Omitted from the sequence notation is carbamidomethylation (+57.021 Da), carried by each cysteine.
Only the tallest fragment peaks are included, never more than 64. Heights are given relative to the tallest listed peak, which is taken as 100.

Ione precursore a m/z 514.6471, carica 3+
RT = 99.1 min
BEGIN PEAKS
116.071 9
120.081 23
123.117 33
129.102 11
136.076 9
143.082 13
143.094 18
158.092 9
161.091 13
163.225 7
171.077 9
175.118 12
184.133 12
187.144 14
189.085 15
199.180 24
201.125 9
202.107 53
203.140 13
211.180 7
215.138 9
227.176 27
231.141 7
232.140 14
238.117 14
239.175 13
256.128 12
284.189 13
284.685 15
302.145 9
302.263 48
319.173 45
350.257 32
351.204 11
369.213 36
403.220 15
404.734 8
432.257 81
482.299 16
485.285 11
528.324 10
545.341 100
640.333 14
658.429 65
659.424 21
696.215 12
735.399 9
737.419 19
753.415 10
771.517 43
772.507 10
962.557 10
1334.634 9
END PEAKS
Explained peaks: y1 175.118; y2 232.140; y3 319.173; y4 432.257; y5 545.341; y6 658.429; y7 771.517; b2 189.085; b4 403.220; y1-NH3 158.092; y3-NH3 302.145; y5-NH3 528.324; b2-H2O 171.077; b7-H2O 640.333; b8-H2O 753.415; a2 161.091; int TI-CO 187.144; int IL-CO 199.180; int LS 201.125; int TI 215.138; int IL 227.176; int TPG-H2O 238.117; int TPG 256.128; int ITPG 369.213; int PGTIL 482.299
Peptide call: STITPGTILILLSGR (99%)
PTMs: none
Precursor error: +0.4 ppm
Bond coverage: 9 of 14
Protein match: 60S ribosomal protein L6 (Esi_0055_0025, D7G468)
Species: Ectocarpus siliculosus
Measured neutral mass: 1540.919 Da

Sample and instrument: The specimen is from Ectocarpus siliculosus. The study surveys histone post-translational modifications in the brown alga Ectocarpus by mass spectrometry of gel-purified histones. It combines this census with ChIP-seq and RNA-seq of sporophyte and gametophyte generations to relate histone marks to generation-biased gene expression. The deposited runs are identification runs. Sample details: strain: Ec32; material: histones from isolated nuclei; extract: acid-extracted histones, SDS-PAGE gel band, protease digest. Protein digestion was performed with trypsin. Instrument and fragmentation method: Q Exactive HF-X, HCD.